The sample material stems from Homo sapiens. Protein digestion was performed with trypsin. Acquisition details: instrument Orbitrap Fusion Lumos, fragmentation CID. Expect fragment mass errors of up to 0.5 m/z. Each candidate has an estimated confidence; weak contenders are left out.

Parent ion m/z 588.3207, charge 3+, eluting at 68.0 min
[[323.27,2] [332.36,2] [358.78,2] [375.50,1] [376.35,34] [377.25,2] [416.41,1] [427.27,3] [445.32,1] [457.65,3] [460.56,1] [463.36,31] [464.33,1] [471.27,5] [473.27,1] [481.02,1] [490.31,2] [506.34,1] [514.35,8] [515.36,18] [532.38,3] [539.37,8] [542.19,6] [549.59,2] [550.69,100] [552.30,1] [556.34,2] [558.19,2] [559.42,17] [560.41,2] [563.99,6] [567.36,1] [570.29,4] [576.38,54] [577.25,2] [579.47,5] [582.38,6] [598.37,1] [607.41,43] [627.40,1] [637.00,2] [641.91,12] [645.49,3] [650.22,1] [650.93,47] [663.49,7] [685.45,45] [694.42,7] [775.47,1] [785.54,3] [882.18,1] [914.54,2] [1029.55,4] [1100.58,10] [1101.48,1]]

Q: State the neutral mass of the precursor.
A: 1761.940 Da; that is (m/z − 1.00728) times 3.

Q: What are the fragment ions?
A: b8++ (550.69); b10++ (650.93); b11-H2O++ (685.45); b9++ (607.41); y1 (376.35); y2 (463.36); b7++ (515.36); b3 (559.42); b10-H2O++ (641.91); b8 (1100.58); y4 (663.49); b11++ (694.42); p-H2O+++ (582.38); b7 (1029.55); b5 (785.54); y3-H2O (532.38); y4-H2O (645.49); b3 isotope (560.41); y1 isotope (377.25); b6 (914.54); y2 isotope (464.33); b8 isotope (1101.48)

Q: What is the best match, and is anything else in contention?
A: (tmt)-TEVPEEDALSSK(tmt) (near certain)

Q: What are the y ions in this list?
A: y1, y2 and y4.

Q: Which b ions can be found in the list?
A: b3, b5, b6, b7, b8, b9, b10 and b11.